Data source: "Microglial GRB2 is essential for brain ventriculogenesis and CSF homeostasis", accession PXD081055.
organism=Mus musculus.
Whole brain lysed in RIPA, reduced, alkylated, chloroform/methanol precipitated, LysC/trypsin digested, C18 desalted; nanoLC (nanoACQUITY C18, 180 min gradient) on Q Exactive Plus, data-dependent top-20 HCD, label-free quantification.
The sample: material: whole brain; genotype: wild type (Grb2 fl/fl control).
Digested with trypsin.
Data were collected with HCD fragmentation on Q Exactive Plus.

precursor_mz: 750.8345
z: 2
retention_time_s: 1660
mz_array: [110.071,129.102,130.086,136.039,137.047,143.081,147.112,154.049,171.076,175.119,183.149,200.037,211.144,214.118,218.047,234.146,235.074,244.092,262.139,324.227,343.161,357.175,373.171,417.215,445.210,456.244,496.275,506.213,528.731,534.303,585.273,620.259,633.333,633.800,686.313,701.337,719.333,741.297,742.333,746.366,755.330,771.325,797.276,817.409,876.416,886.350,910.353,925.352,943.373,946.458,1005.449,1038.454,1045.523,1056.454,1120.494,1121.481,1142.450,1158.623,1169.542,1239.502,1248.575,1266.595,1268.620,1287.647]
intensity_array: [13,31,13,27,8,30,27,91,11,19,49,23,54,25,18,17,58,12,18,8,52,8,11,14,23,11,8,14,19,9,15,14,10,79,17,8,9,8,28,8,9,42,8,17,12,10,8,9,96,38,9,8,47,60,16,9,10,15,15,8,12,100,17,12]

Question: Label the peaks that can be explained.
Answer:
imm. H 110.071
y_1-H2O 129.102
y_1-NH3 130.086
y_1 147.112
b_2-CH4SO 171.076
internal PL-CO 183.149
internal PL 211.144
b_2 235.074
internal QD 244.092
y_2 262.139
internal PLI 324.227
y_3-H2O 373.171
a_4 417.215
b_4 445.210
internal PLIGD 496.275
y_9++ 528.731
y_10++ 585.273
internal PLIGDH 633.333
y_11++ 633.800
y_6 771.325
y_7 886.350
y_8 943.373
y_9-H2O 1038.454
y_9 1056.454
y_10 1169.542
y_11-H2O 1248.575
y_11 1266.595

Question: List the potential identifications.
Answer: SM(ox)PLIGDHQDEDK, 0.99

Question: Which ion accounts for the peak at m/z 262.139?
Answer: The annotation at m/z 262.139 is y_2, which stands for the last 2 residues (DK), charge 1+.

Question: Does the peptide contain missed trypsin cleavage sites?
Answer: It has none.

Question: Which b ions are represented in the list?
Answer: b2 and b4.